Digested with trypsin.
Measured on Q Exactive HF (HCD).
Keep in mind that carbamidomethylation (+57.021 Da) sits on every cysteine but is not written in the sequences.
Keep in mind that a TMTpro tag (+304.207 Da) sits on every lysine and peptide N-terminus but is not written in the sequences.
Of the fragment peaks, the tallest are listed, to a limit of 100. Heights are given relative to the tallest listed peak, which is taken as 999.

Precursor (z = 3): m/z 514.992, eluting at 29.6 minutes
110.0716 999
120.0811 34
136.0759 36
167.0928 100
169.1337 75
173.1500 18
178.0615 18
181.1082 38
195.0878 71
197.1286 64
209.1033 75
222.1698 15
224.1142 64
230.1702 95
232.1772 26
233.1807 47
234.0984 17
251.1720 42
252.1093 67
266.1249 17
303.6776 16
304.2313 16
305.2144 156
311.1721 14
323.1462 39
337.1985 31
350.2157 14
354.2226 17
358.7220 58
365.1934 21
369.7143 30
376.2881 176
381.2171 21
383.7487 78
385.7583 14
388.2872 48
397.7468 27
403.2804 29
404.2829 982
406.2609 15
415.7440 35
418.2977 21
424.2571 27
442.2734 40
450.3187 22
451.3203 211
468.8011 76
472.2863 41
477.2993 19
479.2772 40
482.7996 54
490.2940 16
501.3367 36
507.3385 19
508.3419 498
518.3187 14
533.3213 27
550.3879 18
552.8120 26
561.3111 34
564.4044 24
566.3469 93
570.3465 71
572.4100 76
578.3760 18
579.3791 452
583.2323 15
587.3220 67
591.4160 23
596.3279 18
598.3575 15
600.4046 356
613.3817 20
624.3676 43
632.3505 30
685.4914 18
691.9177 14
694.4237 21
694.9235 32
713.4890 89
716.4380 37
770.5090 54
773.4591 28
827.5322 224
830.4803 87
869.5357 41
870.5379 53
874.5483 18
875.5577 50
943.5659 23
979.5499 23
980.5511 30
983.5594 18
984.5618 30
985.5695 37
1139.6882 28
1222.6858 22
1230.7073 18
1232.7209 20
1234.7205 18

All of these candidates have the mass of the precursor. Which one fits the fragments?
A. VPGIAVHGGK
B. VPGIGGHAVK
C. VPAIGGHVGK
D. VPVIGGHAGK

Chosen: D (VPVIGGHAGK). Series b and y, matched ions: 7 for A, 6 for B, 7 for C and 20 for D.

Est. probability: 99%
Peak assignments: Imm-H at 110.0716, internal GH-CO at 167.0928, internal PV-CO at 169.1337, internal HA-CO at 181.1082, internal GH at 195.0878, internal PV at 197.1286, internal HA at 209.1033, internal GGH at 252.1093, internal GHA at 266.1249, tag ion at 305.2144, internal GGHA at 323.1462, y4(2+) at 358.7220, internal IGGH at 365.1934, a1 at 376.2881, b1 at 404.2829, y6(2+) at 415.7440, internal PVIGG at 424.2571, y1 at 451.3203, y7(2+) at 472.2863, b7(2+) at 482.7996, b2 at 501.3367, y2 at 508.3419, b8(2+) at 518.3187, internal PVIGGH at 561.3111, y9(2+) at 570.3465, a3 at 572.4100, y3 at 579.3791, b3 at 600.4046, a4 at 685.4914, b4 at 713.4890, y4 at 716.4380, b5 at 770.5090, y5 at 773.4591, b6 at 827.5322, y6 at 830.4803, y7 at 943.5659, y9 at 1139.6882